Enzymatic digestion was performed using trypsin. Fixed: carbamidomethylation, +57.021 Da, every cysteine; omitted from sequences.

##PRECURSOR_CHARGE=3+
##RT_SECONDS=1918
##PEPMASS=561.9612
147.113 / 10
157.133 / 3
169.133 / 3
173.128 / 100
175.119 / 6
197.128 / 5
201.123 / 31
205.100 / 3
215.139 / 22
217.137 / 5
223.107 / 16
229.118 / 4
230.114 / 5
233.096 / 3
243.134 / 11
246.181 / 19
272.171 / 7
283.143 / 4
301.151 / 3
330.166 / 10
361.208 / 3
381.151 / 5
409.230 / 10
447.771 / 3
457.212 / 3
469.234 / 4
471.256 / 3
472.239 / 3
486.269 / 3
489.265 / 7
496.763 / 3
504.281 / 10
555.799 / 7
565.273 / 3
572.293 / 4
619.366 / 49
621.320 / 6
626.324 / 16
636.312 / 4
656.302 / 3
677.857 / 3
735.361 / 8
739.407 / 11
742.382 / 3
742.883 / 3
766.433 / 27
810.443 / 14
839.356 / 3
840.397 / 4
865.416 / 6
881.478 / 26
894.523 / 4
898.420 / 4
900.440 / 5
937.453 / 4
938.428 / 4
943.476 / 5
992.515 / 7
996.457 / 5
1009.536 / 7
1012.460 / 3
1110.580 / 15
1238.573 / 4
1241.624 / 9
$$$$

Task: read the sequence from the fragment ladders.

The precursor ion at m/z 561.9612 carries charge 3+, so its neutral mass is 1682.862 Da.

The y ladder begins at 19.018 (water plus a proton) and is read from the C-terminus:
y1 147.113: +128.095 = K
y2 246.181: +99.068 = V
y3 361.208: +115.027 = D
y4 489.265: +128.057 = Q
y5 626.324: +137.059 = H
y6 739.407: +113.083 = L/I
y7 810.443: +71.036 = A
y8 881.478: +71.035 = A
y9 1009.536: +128.058 = Q
y10 1110.580: +101.044 = T
y11 1241.624: +131.044 = M
MH+ exceeds the last y ion by 442.25, corresponding to a gap of unknown composition

The b ladder begins at 1.007 (a proton) and is read from the N-terminus:
b2 201.123: +200.116 = maybe L/I + S, or T + V; order not shown
b3 330.166: +129.043 = E

Across the two ladders, b 330.166 to the complement of y 1241.624: 113.09 = L/I

Reading, N- to C-terminus: (200.116 Da)ELMTQAALHQDVK (unresolved stretches are given as masses). L is written for L/I.

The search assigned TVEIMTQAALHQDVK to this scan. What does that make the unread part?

The gap of 200.116 is TV, calculated 200.116.
Its calculated mass is 1682.866 Da, and the precursor gives 1682.862.

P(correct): 99%
Ions assigned: 147.113 [y1], 246.181 [y2], 361.208 [y3], 489.265 [y4], 626.324 [y5], 739.407 [y6], 810.443 [y7], 881.478 [y8], 1009.536 [y9], 1110.580 [y10], 555.799 [y10^2], 1241.624 [y11], 621.320 [y11^2], 677.857 [y12^2], 742.382 [y13^2], 201.123 [b2], 330.166 [b3], 471.256 [y4-H2O], 472.239 [y4-NH3], 992.515 [y9-NH3], 496.763 [y9-NH3^2], 173.128 [a2], 205.100 [internal-MT-CO], 215.139 [internal-EI-CO], 229.118 [internal-VE], 230.114 [internal-TQ], 233.096 [internal-MT], 243.134 [internal-EI], 301.151 [internal-TQA], 381.151 [internal-HQD], 742.883 [y13^2 13C]